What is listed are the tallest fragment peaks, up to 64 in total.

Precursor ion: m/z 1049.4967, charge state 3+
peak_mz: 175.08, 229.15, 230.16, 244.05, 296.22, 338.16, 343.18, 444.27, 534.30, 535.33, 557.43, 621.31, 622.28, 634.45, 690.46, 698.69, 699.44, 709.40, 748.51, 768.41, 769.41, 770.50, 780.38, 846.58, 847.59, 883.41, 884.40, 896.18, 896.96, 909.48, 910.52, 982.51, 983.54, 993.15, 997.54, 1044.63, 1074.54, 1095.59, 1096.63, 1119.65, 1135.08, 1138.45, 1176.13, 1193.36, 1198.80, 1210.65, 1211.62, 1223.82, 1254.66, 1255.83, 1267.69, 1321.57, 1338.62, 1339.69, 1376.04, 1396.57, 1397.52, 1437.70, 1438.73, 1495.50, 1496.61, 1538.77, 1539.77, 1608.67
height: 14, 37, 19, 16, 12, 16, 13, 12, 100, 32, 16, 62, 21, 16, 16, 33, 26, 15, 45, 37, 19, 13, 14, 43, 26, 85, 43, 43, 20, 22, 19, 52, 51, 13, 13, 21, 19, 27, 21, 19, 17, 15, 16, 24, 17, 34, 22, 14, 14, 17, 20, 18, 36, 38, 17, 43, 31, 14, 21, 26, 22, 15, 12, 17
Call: HALEEEAENDEEVLTVQDLVDFSPVYR (99%)
PTMs: none
Monoisotopic mass: 3145.4728 Da
Share of listed intensity explained: 66%
Backbone bonds with an ion: 19 of 26
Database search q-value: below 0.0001
Protein match: Exocyst complex component 6 (Exoc6, Q8R313)
Location: 260-286
Peak labels:
175.08: y1
338.16: y2
534.30: y4
535.33: y4 M+1
621.31: y5
622.28: y5 M+1
634.45: b11++
698.69: b12++
709.40: b6
748.51: b13++
768.41: y6
769.41: y6 M+1
780.38: b7
846.58: b15-H2O++
883.41: y7
884.40: y7 M+1
909.48: b8
982.51: y8
1095.59: y9
1096.63: y9 M+1
1119.65: y19++
1138.45: b10
1210.65: y10
1211.62: y10 M+1
1254.66: b22-H2O++
1321.57: y11-NH3
1338.62: y11
1339.69: y23-H2O++
1396.57: b12
1397.52: b12 M+1
1437.70: y12
1495.50: b13
1496.61: b13 M+1
1538.77: y13
1539.77: y13 M+1
1608.67: b14

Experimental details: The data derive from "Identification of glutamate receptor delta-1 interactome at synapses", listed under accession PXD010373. The sample derives from Mus musculus. The study maps proteins that bind the glutamate receptor delta-1 (GluD1) at developing synapses, to explain how it organises inhibitory synapses. GluD1 was immunoprecipitated from synaptic membrane fractions of postnatal day 15 mouse brains in three independent replicates, each compared with a control pull-down using total rabbit IgG. Conditions of this sample: strain: Swiss; material: brain synaptic membrane fraction; time: postnatal day 15; extract: immunoprecipitation, on-bead tryptic digest. Proteolysis was carried out with trypsin. These are HCD spectra acquired on Orbitrap Fusion Lumos. Fragments were measured at unit resolution, so match them within 0.5 m/z.